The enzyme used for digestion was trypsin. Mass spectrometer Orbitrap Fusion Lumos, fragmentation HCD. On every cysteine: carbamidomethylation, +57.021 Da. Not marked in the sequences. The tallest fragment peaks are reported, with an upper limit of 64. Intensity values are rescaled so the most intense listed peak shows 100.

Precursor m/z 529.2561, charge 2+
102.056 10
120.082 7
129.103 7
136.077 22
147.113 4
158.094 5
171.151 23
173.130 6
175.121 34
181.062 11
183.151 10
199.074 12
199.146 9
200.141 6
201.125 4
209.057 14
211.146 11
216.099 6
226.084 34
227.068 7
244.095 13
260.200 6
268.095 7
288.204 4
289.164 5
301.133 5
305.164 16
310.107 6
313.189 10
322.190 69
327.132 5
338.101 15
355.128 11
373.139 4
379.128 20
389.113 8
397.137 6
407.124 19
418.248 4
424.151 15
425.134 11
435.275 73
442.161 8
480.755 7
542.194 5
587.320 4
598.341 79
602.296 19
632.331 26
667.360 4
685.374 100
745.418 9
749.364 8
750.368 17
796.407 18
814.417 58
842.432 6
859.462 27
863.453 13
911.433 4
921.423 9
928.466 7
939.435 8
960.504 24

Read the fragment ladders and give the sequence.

Neutral mass 1056.498 Da (precursor m/z 529.2561, 2+).

The y ladder begins at 19.018 (water plus a proton) and is read from the C-terminus:
y1 175.121: +156.103 = R
y2 322.190: +147.069 = F
y3 435.275: +113.085 = L/I
y4 598.341: +163.066 = Y
y5 685.374: +87.033 = S
y6 814.417: +129.043 = E
y7 928.466: +114.049 = N
Gap from the last y ion to MH+: 129.04 = E

b series, reading in from the N-terminus, initial value a proton (1.007):
b2 244.095: +243.088 = possibly D + Q, or E + N, or G + W
b3 373.139: +129.044 = E

The matched peptide is ENESYIFR, calculated mass 1056.488 Da. The masses do not tell L from I, so that choice is not read from the ladders.

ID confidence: 0.99
Ion assignments: {"102.056": "a1+", "120.082": "immonium F", "136.077": "immonium Y", "158.094": "y1-NH3+", "175.121": "y1+", "216.099": "a2+", "226.084": "b2-H2O+", "227.068": "b2-NH3+", "244.095": "b2+", "305.164": "y2-NH3+", "322.190": "y2+", "355.128": "b3-H2O+", "373.139": "b3+", "418.248": "y3-NH3+", "435.275": "y3+", "442.161": "b4-H2O+", "598.341": "y4+", "667.360": "y5-H2O+", "685.374": "y5+", "796.407": "y6-H2O+", "814.417": "y6+", "911.433": "y7-NH3+", "928.466": "y7+"}